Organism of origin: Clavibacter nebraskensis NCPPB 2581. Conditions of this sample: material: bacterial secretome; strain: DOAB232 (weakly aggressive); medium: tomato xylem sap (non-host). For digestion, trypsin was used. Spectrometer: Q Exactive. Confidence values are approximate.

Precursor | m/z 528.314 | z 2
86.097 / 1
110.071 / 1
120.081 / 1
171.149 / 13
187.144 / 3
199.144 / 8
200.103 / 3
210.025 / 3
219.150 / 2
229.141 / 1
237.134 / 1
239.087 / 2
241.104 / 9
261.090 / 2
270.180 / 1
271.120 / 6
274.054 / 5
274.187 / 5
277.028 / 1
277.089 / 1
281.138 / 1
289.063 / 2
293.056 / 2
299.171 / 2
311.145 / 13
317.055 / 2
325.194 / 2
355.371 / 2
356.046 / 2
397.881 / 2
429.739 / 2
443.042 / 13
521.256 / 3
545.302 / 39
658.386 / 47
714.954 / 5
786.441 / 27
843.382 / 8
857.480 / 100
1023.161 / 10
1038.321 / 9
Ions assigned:
274.187	y2
545.302	y5
658.386	y6
786.441	y7
857.480	y8
199.144	b2
270.180	b3
171.149	a2
200.103	internal AQ
299.171	internal VAQ
86.097	imm. L/I
Candidate: VVAQLAAEVR 0.99
Taxon: Clavibacter nebraskensis
Neutral mass: 1054.613 Da
Order taken from the database: A6-E8, V9-R10